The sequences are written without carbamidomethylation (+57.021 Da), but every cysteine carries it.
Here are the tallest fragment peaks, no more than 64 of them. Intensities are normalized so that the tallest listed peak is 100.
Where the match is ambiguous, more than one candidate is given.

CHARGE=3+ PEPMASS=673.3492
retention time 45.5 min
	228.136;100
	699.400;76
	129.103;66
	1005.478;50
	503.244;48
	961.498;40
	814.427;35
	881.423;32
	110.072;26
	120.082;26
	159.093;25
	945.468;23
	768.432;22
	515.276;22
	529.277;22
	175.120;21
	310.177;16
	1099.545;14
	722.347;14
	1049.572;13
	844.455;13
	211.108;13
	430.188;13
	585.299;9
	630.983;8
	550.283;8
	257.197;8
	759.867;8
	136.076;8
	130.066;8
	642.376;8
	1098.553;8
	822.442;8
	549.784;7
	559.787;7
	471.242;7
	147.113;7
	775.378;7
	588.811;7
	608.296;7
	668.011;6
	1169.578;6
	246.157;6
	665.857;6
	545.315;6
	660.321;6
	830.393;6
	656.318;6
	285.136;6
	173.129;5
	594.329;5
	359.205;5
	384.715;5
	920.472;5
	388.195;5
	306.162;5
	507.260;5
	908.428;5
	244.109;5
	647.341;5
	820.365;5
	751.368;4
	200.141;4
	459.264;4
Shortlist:
* KKGWWYAHFDGPWIAR, 99%
Molecular formula: C100H132N26O20 | Theoretical neutral mass: 2017.0111 Da | Error: +7.3 ppm | Species: Homo sapiens | Order not shown by the fragments: G3-W4, W5-Y6
Peaks accounted for: 110.072 [H immonium], 120.082 [F immonium], 129.103 [b2++], 136.076 [Y immonium], 159.093 [W immonium], 175.120 [y1+], 244.109 [int GW], 246.157 [y2+], 257.197 [b2+], 285.136 [int HF], 430.188 [int GWW], 529.277 [b8++], 545.315 [y4+], 549.784 [y9++], 550.283 [y9++ isotope], 585.299 [y10++], 642.376 [y5+], 660.321 [b10++], 699.400 [y6+], 751.368 [y12-NH3++], 759.867 [y12++], 814.427 [y7+], 830.393 [b13++], 881.423 [y14++], 920.472 [b7+], 945.468 [y15++], 961.498 [y8+], 1098.553 [y9+], 1169.578 [y10+]

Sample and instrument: This one is from Homo sapiens. Digestion of the proteins employed trypsin. Tandem mass spectra were obtained by HCD.